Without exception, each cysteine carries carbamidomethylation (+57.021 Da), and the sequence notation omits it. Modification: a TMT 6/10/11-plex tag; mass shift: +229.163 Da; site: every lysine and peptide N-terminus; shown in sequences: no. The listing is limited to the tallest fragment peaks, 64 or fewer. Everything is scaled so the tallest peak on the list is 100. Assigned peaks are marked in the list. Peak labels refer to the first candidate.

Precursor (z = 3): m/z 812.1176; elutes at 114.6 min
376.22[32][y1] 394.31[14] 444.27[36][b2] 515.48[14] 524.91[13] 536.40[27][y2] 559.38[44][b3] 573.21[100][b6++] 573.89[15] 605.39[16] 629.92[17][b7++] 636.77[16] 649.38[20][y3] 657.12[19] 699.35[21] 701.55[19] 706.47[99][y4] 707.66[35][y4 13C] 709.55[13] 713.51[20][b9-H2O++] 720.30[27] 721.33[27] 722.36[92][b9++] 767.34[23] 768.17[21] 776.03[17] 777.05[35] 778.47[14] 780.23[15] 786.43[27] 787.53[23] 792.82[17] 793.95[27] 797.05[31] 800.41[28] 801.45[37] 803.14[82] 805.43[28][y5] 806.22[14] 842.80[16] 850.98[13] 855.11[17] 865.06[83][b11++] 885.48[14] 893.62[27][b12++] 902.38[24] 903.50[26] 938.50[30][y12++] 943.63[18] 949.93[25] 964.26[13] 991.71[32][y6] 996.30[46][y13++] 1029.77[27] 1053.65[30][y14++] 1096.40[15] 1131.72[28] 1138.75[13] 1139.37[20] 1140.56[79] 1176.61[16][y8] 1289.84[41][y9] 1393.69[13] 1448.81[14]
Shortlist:
  VDDNKDLGQWVGLCK | 0.99
PTMs: only the fixed ones; Chemical formula: C99[13C]12H179N24[15N]3O31S; Monoisotopic mass: 2433.3295 Da; Mass error: +0.6 ppm; Matched intensity: 46%; Bonds covered: 11 of 14; From protein: 40S ribosomal protein S12 (PAPYR_5805, A0ABQ8UL29); Protein positions: 336-350; Observed mass: 2433.331 Da; Order not fixed by the main ion series: N4-D6, G8-Q9

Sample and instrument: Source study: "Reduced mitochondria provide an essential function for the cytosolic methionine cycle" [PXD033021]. Sample from Paratrimastix pyriformis. Sample conditions: material: cells; tmt channels: differential centrifugation subcellular fractions (LOPIT). The digestion used trypsin. MS2 spectra: CID, acquired on Orbitrap Fusion. Expect fragment mass errors of up to 0.5 m/z.